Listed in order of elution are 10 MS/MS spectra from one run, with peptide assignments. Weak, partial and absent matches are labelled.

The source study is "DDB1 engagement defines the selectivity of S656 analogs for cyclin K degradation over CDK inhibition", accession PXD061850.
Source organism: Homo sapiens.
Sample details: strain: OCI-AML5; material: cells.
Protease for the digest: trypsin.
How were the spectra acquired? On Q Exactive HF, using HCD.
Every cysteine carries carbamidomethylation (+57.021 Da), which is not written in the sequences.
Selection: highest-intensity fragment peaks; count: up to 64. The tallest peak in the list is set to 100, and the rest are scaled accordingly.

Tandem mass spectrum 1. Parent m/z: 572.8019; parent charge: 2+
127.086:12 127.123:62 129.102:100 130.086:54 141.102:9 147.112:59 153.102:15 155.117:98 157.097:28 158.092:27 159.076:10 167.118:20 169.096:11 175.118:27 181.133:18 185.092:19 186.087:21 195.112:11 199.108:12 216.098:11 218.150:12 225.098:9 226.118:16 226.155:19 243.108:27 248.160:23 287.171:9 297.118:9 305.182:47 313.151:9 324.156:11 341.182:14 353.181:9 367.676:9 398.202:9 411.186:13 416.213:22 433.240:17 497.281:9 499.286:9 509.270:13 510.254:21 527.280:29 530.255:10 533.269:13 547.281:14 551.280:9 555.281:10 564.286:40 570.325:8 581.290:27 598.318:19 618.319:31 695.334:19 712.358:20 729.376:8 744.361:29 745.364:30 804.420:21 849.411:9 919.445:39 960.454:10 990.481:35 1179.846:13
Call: (+26)-KADSVANQGTK (highly likely, 90%)
Mass error: +0.7 ppm
Intensity explained: 70%
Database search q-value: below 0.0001
Source protein: Ribosome-binding protein 1 (RRBP1, Q9P2E9)
Position in protein: 549-559
Peak assignments:
127.123	a1+
129.102	y1-H2O+
130.086	y1-NH3+
147.112	y1+
155.117	b1+
158.092	internal-AN-CO
159.076	internal-GT
186.087	internal-AN
226.155	b2+
243.108	internal-NQ
248.160	y2+
287.171	y3-H2O+
305.182	y3+
324.156	b3-NH3+
341.182	b3+
411.186	b4-NH3+
416.213	y4-NH3+
433.240	y4+
499.286	a5+
509.270	b5-H2O+
510.254	b5-NH3+
527.280	b5+
530.255	y5-NH3+
547.281	y5+
564.286	precursor-NH3++
570.325	a6+
581.290	b6-NH3+
598.318	b6+
618.319	y6+
695.334	b7-NH3+
712.358	b7+
804.420	y8+
919.445	y9+
990.481	y10+

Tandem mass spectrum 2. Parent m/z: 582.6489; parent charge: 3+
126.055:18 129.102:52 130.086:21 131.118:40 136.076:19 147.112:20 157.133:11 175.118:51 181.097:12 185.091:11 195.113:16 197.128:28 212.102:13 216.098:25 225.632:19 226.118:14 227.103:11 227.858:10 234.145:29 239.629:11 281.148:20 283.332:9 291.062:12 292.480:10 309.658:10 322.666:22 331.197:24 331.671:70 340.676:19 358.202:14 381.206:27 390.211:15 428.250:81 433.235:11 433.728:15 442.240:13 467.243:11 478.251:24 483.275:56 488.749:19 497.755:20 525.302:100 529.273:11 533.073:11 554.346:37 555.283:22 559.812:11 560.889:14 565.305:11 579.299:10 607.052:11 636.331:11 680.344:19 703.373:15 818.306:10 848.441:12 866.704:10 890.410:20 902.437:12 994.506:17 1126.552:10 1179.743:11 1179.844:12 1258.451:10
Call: (+26)-RGTHTTVSQVQPPPSK (more likely than not, 75%)
Peak assignments:
129.102	y1-H2O+
130.086	y1-NH3+
147.112	y1+
185.091	internal-PS
195.113	internal-PP
216.098	internal-SQ
226.118	internal-QP
234.145	y2+
239.629	b4++
281.148	b5-H2O++
331.197	y3+
331.671	b6-H2O++
340.676	b6++
381.206	b7-H2O++
390.211	b7++
428.250	y4+
433.728	b8++
478.251	b4+
488.749	b9-H2O++
497.755	b9++
525.302	y5+
579.299	b5+
636.331	y6-NH3+
680.344	b6+
703.373	y13++
848.441	b8-H2O+
994.506	b9+

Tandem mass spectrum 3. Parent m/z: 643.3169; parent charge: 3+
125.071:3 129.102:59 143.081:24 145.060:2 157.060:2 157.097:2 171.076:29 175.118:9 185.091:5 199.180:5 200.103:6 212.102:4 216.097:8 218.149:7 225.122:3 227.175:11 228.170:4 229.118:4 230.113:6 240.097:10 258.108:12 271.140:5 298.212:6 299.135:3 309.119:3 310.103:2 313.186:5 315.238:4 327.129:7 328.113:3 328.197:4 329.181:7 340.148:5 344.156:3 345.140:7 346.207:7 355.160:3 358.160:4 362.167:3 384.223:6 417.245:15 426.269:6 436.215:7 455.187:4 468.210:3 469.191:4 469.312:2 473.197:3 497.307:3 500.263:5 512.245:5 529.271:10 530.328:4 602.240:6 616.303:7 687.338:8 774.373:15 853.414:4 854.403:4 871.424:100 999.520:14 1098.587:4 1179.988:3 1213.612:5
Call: (+26)-SGSSQELDVKPSASPQER (highly likely, 85%)
Mass error: +0.3 ppm
Intensity explained: 65%
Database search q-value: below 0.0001
Source protein: Serine/arginine repetitive matrix protein 2 (SRRM2, Q9UQ35)
Position in protein: 1539-1556
Peak assignments:
143.081	a2+
145.060	internal-GS
157.097	internal-PS-CO
171.076	b2+
175.118	y1+
185.091	internal-PS
216.097	internal-SQ
228.170	internal-VK
229.118	internal-LD
230.113	a3+
240.097	b3-H2O+
258.108	b3+
313.186	internal-KPS
327.129	b4-H2O+
340.148	internal-ELD-H2O
345.140	b4+
355.160	internal-PQE
358.160	internal-ELD
384.223	internal-KPSA
436.215	y8++
455.187	b5-H2O+
473.197	b5+
500.263	y9++
512.245	y4-NH3+
529.271	y4+
602.240	b6+
616.303	y5+
687.338	y6+
774.373	y7+
853.414	y8-H2O+
854.403	y8-NH3+
871.424	y8+
999.520	y9+
1098.587	y10+
1213.612	y11+

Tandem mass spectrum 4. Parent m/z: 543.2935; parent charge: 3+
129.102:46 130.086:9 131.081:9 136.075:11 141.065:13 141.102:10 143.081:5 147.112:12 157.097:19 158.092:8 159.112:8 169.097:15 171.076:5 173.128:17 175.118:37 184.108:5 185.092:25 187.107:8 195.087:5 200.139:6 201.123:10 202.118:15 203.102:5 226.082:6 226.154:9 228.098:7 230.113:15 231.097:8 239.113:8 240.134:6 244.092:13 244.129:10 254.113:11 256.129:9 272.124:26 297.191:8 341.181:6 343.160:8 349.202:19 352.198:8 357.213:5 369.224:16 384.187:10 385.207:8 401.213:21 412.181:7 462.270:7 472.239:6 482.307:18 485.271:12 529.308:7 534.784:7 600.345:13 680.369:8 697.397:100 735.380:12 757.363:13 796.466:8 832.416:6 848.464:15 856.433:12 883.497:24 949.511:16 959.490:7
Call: (+26)-TGSISSSVSVPAKPER (highly likely, 85%)
Mass error: +0.6 ppm
Intensity explained: 54%
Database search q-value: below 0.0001
Source protein: Zinc finger CCCH domain-containing protein 14 (ZC3H14, Q6PJT7)
Position in protein: 325-340
Peak assignments:
141.102	internal-PA-CO
157.097	a2+
158.092	y1-NH3+
159.112	internal-SV-CO
169.097	internal-PA
173.128	internal-SI-CO
175.118	y1+
185.092	b2+
187.107	internal-SV
200.139	internal-AK
201.123	internal-SI
226.154	internal-KP
244.129	a3+
254.113	b3-H2O+
272.124	b3+
297.191	internal-PAK
349.202	y6++
357.213	a4+
384.187	y3-NH3+
385.207	b4+
401.213	y3+
472.239	b5+
529.308	y4+
600.345	y5+
680.369	y6-NH3+
697.397	y6+
796.466	y7+
883.497	y8+

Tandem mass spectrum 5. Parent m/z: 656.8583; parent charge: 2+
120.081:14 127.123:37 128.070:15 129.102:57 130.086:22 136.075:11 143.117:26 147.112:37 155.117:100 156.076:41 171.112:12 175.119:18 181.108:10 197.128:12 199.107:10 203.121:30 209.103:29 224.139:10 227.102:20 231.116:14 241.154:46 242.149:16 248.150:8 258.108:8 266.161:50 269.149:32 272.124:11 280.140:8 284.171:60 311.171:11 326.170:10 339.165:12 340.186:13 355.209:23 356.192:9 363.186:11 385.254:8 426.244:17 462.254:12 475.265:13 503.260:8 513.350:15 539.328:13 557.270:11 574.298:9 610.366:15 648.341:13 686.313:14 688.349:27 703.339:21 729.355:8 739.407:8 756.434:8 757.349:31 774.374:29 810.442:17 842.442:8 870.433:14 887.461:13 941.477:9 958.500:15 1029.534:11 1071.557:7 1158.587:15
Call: (+26)-KSNFAEALAAHK (highly likely, 90%)
Mass error: +6.5 ppm
Intensity explained: 65%
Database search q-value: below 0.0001
Source protein: Protein disulfide-isomerase (P4HB, P07237)
Position in protein: 31-42
Peak assignments:
120.081	imm. F
127.123	a1+
129.102	y1-H2O+
130.086	y1-NH3+
147.112	y1+
155.117	b1+
181.108	internal-AH-CO
209.103	internal-AH
224.139	b2-H2O+
242.149	b2+
266.161	y2-H2O+
272.124	internal-AEA
280.140	internal-AAH
284.171	y2+
339.165	b3-NH3+
355.209	y3+
356.192	b3+
426.244	y4+
475.265	a4+
503.260	b4+
539.328	y5+
557.270	b5-NH3+
574.298	b5+
610.366	y6+
648.341	precursor-NH3++
686.313	b6-NH3+
703.339	b6+
739.407	y7+
757.349	b7-NH3+
774.374	b7+
810.442	y8+
870.433	b8-NH3+
887.461	b8+
941.477	b9-NH3+
958.500	b9+
1029.534	b10+
1071.557	y10+
1158.587	y11+

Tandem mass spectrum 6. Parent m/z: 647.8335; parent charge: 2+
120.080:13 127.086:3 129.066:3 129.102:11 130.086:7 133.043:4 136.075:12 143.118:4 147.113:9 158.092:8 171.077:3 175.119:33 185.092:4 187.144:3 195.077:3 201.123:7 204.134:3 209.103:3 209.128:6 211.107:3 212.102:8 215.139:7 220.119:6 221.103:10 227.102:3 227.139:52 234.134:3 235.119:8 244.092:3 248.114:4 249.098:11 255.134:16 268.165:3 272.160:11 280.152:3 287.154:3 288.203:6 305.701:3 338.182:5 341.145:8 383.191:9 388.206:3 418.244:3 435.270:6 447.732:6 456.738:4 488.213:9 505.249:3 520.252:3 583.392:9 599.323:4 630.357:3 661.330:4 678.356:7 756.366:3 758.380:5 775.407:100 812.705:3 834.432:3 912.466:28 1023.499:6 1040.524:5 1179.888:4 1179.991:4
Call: (+26)-DLQHPNEFIR (highly likely, 90%)
Mass error: +4.5 ppm
Intensity explained: 64%
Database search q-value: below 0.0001
Source protein: Coatomer subunit beta (COPB1, P53618)
Position in protein: 108-117
Peak assignments:
120.080	imm. F
158.092	y1-NH3+
175.119	y1+
212.102	internal-PN
227.139	a2+
235.119	internal-HP
244.092	internal-NE
255.134	b2+
288.203	y2+
341.145	internal-PNE
383.191	b3+
388.206	y6++
418.244	y3-NH3+
435.270	y3+
447.732	y7-H2O++
456.738	y7++
488.213	internal-PNEF
520.252	b4+
661.330	y5-NH3+
678.356	y5+
758.380	y6-NH3+
775.407	y6+
912.466	y7+
1023.499	y8-NH3+
1040.524	y8+

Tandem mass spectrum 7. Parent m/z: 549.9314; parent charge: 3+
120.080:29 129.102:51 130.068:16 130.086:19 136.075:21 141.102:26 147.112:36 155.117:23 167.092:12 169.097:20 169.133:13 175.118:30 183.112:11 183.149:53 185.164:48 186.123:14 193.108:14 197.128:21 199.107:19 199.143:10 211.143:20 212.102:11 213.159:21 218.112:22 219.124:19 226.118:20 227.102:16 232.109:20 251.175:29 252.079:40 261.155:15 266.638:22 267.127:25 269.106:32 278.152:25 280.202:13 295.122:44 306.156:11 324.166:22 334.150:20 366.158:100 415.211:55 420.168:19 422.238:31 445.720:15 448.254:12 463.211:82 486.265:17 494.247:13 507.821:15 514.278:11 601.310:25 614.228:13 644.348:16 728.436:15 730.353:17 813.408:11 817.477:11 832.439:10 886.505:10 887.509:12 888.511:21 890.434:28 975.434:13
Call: (+26)-MHAPPINMESVHMK (highly likely, 85%)
Mass error: -0.5 ppm
Intensity explained: 40%
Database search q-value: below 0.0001
Source protein: Coatomer subunit delta (ARCN1, P48444)
Position in protein: 264-277
Peak assignments:
129.102	y1-H2O+
130.068	a1+
130.086	y1-NH3+
147.112	y1+
232.109	b4++
267.127	a2+
278.152	y2+
295.122	b2+
306.156	internal-HAP
324.166	internal-SVH
366.158	b3+
415.211	y3+
422.238	internal-PPIN
463.211	b4+
514.278	y4+
601.310	y5+
730.353	y6+
975.434	y8+

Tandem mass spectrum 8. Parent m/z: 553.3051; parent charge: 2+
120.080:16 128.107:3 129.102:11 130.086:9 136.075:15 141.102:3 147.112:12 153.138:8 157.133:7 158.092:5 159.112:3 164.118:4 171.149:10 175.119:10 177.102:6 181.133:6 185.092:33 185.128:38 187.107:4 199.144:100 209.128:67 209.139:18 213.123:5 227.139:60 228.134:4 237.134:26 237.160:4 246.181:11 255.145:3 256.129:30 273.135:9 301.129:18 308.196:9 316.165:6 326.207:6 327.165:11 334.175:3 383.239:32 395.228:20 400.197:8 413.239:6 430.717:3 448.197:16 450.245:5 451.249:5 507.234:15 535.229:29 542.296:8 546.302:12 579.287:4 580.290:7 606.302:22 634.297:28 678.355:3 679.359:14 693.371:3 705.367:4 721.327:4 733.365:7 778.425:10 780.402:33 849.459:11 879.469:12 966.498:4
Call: (+26)-ISVSFYHVK (highly likely, 90%)
Mass error: -1.0 ppm
Intensity explained: 64%
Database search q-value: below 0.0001
Source protein: Eukaryotic translation initiation factor 3 subunit B (EIF3B, P55884)
Position in protein: 587-595
Peak assignments:
120.080	imm. F
129.102	y1-H2O+
130.086	y1-NH3+
136.075	imm. Y
147.112	y1+
159.112	internal-SV-CO
187.107	internal-SV
199.144	a2+
209.128	b2-H2O+
209.139	internal-HV-CO
227.139	b2+
237.134	internal-HV
246.181	y2+
273.135	internal-YH-CO
301.129	internal-YH
308.196	b3-H2O+
316.165	internal-VSF-H2O
326.207	b3+
334.175	internal-VSF
383.239	y3+
395.228	b4-H2O+
400.197	internal-YHV
413.239	b4+
430.717	b7++
448.197	internal-FYH
535.229	internal-SFYH
542.296	b5-H2O+
546.302	y4+
693.371	y5+
780.402	y6+
879.469	y7+
966.498	y8+

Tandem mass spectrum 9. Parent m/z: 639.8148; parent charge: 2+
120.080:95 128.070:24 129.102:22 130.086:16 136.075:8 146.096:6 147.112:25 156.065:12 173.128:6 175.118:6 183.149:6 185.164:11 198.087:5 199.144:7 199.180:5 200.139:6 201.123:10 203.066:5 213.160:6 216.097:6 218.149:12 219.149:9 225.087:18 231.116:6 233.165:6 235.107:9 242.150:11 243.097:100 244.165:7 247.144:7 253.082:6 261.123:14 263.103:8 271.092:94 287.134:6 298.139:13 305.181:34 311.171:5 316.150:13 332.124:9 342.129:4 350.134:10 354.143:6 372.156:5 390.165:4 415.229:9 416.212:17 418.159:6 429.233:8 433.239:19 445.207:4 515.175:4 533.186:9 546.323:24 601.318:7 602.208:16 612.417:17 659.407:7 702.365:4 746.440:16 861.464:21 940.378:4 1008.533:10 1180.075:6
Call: (+26)-EDFDSLLQSAK (highly likely, 90%)
Mass error: +0.9 ppm
Intensity explained: 79%
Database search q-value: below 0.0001
Source protein: Amino acid transporter heavy chain SLC3A2 (SLC3A2, P08195)
Position in protein: 288-298
Peak assignments:
120.080	imm. F
128.070	a1+
129.102	y1-H2O+
130.086	y1-NH3+
147.112	y1+
156.065	b1+
198.087	internal-QS-H2O
200.139	y2-H2O+
201.123	y2-NH3+
203.066	internal-DS
216.097	internal-QS
218.149	y2+
235.107	internal-DF-CO
242.150	internal-LQ
243.097	a2+
253.082	b2-H2O+
263.103	internal-DF
271.092	b2+
287.134	internal-QSA
298.139	internal-DSL-H2O
305.181	y3+
316.150	internal-DSL
332.124	internal-FDS-H2O
350.134	internal-FDS
390.165	a3+
415.229	y4-H2O+
416.212	y4-NH3+
418.159	b3+
429.233	internal-DSLL
433.239	y4+
515.175	b4-H2O+
533.186	b4+
546.323	y5+
602.208	b5-H2O+
659.407	y6+
746.440	y7+
861.464	y8+
1008.533	y9+

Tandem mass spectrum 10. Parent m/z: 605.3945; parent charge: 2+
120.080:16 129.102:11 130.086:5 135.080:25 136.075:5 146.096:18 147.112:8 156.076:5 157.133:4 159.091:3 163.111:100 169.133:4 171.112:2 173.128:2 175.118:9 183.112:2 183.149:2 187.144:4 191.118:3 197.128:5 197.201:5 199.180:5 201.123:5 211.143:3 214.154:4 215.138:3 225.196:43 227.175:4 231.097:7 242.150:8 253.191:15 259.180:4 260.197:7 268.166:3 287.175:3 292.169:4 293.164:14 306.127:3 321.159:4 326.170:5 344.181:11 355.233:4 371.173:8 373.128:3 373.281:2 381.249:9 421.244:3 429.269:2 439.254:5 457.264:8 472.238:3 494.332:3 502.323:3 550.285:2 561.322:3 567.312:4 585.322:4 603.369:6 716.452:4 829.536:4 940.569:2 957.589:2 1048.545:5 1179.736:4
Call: (+26)-ILQIITELIK (highly likely, 85%)
Mass error: +0.0 ppm
Intensity explained: 31%
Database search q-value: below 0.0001
Source protein: ATP-dependent RNA helicase DHX29 (DHX29, Q7Z478)
Position in protein: 1356-1365
Peak assignments:
129.102	y1-H2O+
130.086	y1-NH3+
147.112	y1+
225.196	a2+
253.191	b2+
260.197	y2+
326.170	internal-ITE-H2O
344.181	internal-ITE
355.233	internal-LQI
373.281	y3+
381.249	b3+
457.264	internal-IITE
494.332	b4+
502.323	y4+
603.369	y5+
716.452	y6+
829.536	y7+
940.569	y8-NH3+
957.589	y8+